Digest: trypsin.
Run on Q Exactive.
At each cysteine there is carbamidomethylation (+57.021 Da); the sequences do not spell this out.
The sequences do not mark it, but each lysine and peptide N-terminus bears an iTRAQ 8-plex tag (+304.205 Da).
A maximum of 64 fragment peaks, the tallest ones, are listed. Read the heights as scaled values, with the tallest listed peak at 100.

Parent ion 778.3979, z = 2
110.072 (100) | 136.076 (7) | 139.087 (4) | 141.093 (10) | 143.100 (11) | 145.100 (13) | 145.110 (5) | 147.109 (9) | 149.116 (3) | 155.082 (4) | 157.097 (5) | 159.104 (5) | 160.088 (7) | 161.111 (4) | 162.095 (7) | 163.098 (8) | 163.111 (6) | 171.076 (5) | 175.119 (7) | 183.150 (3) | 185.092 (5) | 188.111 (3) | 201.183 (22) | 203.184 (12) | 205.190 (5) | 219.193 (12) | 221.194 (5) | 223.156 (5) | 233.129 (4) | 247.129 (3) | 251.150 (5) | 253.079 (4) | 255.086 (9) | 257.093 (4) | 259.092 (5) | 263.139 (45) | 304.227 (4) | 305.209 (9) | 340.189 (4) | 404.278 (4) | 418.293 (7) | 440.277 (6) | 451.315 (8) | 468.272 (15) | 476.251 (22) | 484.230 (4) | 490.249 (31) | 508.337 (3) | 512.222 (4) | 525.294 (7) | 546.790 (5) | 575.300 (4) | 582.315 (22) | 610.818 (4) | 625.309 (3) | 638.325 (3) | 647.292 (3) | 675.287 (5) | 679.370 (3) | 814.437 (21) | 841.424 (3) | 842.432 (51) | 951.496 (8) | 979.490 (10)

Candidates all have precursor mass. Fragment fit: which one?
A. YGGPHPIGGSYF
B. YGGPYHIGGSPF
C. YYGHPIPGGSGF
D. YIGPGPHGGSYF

B, YGGPYHIGGSPF.

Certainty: near certain
Annotation: 110.072 immonium H, 136.076 immonium Y, 155.082 internal GP, 157.097 internal SP-CO, 185.092 internal SP, 223.156 internal HI-CO, 251.150 internal HI, 263.139 y2, 305.209 intact tag, 440.277 a1, 468.272 b1, 490.249 b6++, 525.294 b2, 546.790 b7++, 575.300 b8++, 582.315 b3, 625.309 internal PYHIGG, 638.325 b10-H2O++, 679.370 b4, 814.437 a5, 842.432 b5, 951.496 a6, 979.490 b6